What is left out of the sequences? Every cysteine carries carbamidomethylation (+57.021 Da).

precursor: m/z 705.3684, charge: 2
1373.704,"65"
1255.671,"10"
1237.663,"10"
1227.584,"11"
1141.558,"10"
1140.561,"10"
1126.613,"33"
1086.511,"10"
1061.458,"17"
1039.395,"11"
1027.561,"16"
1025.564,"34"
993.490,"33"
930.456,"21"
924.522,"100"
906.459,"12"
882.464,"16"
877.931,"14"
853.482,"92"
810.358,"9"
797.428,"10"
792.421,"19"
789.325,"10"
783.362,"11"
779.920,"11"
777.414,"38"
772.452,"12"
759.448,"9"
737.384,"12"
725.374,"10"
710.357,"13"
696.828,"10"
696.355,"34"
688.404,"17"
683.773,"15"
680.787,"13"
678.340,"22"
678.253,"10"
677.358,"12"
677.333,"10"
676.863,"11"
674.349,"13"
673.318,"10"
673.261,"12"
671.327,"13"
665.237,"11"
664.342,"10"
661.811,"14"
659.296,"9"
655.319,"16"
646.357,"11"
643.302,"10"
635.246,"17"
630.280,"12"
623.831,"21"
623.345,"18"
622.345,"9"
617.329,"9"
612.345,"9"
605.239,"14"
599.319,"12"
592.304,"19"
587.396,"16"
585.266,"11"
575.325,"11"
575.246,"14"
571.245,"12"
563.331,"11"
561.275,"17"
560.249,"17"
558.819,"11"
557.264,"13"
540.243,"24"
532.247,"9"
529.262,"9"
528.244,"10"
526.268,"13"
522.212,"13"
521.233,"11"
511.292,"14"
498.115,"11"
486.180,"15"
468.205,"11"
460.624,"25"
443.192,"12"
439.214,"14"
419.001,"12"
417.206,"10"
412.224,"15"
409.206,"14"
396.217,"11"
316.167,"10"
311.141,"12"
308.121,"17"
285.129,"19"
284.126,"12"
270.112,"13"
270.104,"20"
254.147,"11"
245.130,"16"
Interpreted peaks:
y7 853.48
y8 +A 924.52
y9 +T 1025.56
y10 +T 1126.61
y11 +E 1255.67
y12^2 +P 676.86
b3 +GPE 284.13
b6 +TTA 557.26
y6-H2O 688.40
y11-H2O 1237.66
b5-H2O 468.21
b8-H2O 783.36
a6 529.26
precursor-H2O^2 696.36
internal AFP 316.17
Best candidate: GPETTAFPVYLSK - high
Molecular formula: C66H100N14O20 | Theoretical neutral mass: 1408.7238 Da | Precursor error: -1.1 ppm | Matched intensity: 25% | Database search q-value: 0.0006 | Precursor neutral mass: 1408.722 Da | Order not shown by the fragments: F7-K13

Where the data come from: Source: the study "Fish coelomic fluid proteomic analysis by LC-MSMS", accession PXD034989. Digestion: trypsin. The peptides were measured on timsTOF Pro.